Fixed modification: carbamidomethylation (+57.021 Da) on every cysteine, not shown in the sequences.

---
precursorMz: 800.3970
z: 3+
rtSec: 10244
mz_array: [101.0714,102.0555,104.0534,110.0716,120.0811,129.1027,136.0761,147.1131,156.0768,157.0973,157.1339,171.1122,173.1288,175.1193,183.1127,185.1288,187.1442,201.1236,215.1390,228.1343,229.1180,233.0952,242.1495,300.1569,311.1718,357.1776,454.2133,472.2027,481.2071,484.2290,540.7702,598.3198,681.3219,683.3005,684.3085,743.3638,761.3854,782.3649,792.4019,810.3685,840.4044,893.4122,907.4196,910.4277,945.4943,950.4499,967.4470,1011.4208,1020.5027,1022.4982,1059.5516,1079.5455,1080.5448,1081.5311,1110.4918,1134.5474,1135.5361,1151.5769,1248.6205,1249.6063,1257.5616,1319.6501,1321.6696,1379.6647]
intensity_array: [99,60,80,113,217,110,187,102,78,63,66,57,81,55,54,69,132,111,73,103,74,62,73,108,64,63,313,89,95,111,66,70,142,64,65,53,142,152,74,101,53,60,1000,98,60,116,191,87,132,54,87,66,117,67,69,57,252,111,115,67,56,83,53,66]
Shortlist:
1. LNEDPNVQGLALDLPESLCSSK (confidence 0.99)
Mods: only the fixed ones; Theoretical neutral mass: 2398.1686 Da; Precursor mass error: +0.2 ppm; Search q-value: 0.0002; Protein match: Monofunctional C1-tetrahydrofolate synthase, mitochondrial (MTHFD1L, A0A8V0XSP4); Residues: 111-132; Taxon: Gallus gallus
Peak labels:
ion	m/z
y8	907.4196
y8^2	454.2133
y10	1135.5361
b9	967.4470
b7	782.3649
y6	681.3219
y9	1020.5027
y11	1248.6205
internal-SL	201.1236
b11	1151.5769
y1-H2O	129.1027
internal-ALD	300.1569
b2	228.1343
y1	147.1131
y7	810.3685
Imm-Q	101.0714
b8	910.4277
y4	481.2071
b4	472.2027
y12	1319.6501
internal-SL-CO	173.1288
internal-LD	229.1180
internal-GLA	242.1495
internal-LA	185.1288
internal-LA-CO	157.1339
b6	683.3005
internal-PNV	311.1718
b3	357.1776
Imm-E	102.0555
b11-NH3	1134.5474
internal-GL	171.1122
internal-SL-H2O	183.1127

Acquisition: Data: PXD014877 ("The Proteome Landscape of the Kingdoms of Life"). Sample details: organism: Gallus gallus; fraction: high-pH fraction 7. The protein sample was treated with trypsin for digestion. MS2 spectra: HCD, acquired on Q Exactive.